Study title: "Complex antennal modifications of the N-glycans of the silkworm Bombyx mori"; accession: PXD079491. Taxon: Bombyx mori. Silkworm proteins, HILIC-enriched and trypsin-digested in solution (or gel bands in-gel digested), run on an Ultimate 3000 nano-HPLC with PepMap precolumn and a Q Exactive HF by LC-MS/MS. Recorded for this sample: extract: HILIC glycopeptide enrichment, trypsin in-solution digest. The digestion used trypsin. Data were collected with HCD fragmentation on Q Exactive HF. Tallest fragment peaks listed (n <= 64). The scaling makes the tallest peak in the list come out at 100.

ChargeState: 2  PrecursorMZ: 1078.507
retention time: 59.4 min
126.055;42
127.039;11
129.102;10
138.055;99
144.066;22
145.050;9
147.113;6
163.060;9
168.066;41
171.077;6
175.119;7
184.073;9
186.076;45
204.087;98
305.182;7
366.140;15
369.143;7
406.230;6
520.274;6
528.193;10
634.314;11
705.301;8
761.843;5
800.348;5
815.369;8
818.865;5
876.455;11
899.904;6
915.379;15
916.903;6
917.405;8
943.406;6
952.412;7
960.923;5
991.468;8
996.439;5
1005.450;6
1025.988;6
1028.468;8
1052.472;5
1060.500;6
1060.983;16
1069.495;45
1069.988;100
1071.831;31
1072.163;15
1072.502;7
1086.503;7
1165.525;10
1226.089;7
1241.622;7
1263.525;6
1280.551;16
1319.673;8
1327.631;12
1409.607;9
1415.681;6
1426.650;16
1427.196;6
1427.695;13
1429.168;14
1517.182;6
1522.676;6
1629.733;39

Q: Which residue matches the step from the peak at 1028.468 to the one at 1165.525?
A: Here the gap is 137.057, a match for histidine (H) with its residue mass of 137.059.

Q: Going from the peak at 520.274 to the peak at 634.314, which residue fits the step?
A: Between the peaks lies a gap of 114.040, matching asparagine (N), for which the residue mass is 114.043.

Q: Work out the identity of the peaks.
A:
- y1, 147.11
- y3, 305.18
- y4, 406.23
- y5, 520.27
- y6, 634.31
- y9, 991.47
- y11, 1241.62
- b7, 800.35
- b8, 915.38
- b9, 1028.47
- b10, 1165.53
- b11, 1280.55
- b12, 1409.61
- b12++, 705.30
- b13, 1522.68
- b13++, 761.84
- b14++, 818.87
- b18++, 1005.45
- y1-H2O, 129.10
- b11-NH3, 1263.53
- b16-H2O++, 917.41
- b17-H2O++, 960.92
- b18-H2O++, 996.44
- parent-H2O++, 1069.50
- parent-NH3++, 1069.99

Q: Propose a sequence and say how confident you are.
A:
1. QAEAERDDLHDELNNTSAK [0.99]